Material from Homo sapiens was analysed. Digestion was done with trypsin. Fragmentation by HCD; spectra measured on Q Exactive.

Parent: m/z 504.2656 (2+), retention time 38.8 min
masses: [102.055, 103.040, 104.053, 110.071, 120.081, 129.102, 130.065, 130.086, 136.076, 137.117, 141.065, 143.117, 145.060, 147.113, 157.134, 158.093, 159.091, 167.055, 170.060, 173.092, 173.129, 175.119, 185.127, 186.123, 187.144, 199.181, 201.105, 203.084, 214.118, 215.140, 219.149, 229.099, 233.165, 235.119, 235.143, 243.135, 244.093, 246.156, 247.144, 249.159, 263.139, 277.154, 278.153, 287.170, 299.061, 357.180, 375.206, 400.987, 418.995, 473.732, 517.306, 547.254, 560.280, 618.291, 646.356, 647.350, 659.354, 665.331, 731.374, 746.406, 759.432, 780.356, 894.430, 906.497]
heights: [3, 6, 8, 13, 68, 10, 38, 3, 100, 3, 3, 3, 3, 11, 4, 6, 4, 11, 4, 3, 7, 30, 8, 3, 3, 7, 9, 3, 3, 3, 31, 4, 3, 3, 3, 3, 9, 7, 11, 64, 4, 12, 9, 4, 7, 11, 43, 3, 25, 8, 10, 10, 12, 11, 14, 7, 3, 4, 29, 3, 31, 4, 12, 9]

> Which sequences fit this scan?
LYLAD[+57.0215]PMK (prob. 90%)

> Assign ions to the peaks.
M immonium = 104.053, y1-18 = 129.102, y1-17 = 130.086, Y immonium = 136.076, y1 = 147.113, internal LA-28 = 157.134, internal LA = 185.127, internal PM-28 = 201.105, internal PM = 229.099, internal AD[+57.0215] = 244.093, a2 = 249.159, b2 = 277.154, y2 = 278.153, y3 = 375.206, y4 = 547.254, y5 = 618.291, y6 = 731.374, y7 = 894.430

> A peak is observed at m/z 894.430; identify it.
m/z 894.430 is due to y7, that is, the last 7 residues (YLADPMK), charge 1+.

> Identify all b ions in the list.
b2.

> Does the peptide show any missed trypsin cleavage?
No.

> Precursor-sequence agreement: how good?
m/z (calc) = 504.2652; error = +0.9 ppm.